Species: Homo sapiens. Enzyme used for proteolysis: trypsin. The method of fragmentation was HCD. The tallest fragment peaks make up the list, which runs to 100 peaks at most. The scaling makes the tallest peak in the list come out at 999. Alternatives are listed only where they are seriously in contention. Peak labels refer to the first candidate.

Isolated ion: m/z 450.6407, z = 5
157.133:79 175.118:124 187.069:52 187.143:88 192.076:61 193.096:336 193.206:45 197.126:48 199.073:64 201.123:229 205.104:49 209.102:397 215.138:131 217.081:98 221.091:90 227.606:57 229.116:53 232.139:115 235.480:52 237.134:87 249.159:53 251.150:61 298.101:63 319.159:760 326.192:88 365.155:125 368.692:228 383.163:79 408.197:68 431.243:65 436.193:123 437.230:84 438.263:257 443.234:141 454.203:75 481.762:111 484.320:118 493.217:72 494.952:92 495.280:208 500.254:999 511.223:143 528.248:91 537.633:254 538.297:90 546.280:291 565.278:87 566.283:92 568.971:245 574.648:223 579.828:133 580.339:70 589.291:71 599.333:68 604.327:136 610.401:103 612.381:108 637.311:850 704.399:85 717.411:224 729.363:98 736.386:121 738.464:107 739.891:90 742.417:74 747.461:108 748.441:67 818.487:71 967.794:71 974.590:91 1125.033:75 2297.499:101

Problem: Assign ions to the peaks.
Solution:
* 175.118 = y1
* 443.234 = y5
* 500.254 = y6
* 637.311 = y7
* 319.159 = y7 2+
* 736.386 = y8
* 368.692 = y8 2+
* 437.230 = y9 2+
* 494.952 = y15 3+
* 537.633 = y16 3+
* 599.333 = y18 3+
* 209.102 = b2
* 383.163 = b4
* 454.203 = b5
* 227.606 = b5 2+
* 511.223 = b6
* 538.297 = b16 3+
* 365.155 = b4-H2O
* 436.193 = b5-H2O
* 493.217 = b6-H2O
* 237.134 = int. HV
* 251.150 = int. LH

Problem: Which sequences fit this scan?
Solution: AHSSAGQQVARAVLHVHGGGGPR
P(correct): 0.99
Could also be: none close

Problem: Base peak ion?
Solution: At m/z 500.254: y6, corresponding to the last 6 residues (GGGGPR), charge 1+.

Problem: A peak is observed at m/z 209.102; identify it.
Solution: That's b2 at m/z 209.102, in other words the first 2 residues (AH), charge 1+.

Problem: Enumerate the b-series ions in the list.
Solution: b2, b4, b5, b6 and b16.